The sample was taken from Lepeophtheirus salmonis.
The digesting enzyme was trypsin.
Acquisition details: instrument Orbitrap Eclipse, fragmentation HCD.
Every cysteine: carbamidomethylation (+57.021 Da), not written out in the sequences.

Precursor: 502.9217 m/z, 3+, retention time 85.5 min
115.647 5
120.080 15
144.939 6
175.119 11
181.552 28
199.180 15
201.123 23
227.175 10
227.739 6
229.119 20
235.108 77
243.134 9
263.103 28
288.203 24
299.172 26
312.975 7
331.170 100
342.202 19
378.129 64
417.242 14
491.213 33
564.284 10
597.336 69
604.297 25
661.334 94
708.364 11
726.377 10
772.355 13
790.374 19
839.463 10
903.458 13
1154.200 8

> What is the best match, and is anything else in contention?
1. DFDILLEPM(ox)EIR - 0.99

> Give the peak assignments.
F immonium (120.080), y1 (175.119), internal IL-CO (199.180), internal DI-CO (201.123), internal IL (227.175), internal DI (229.119), a2 (235.108), internal LE (243.134), b2 (263.103), y2 (288.203), y5-CH4SO++ (299.172), y5++ (331.170), internal DIL (342.202), b3 (378.129), y3 (417.242), b4 (491.213), y4 (564.284), y5-CH4SO (597.336), b5 (604.297), y5 (661.334), y6-CH4SO (726.377), y6 (790.374), y7-CH4SO (839.463), y7 (903.458)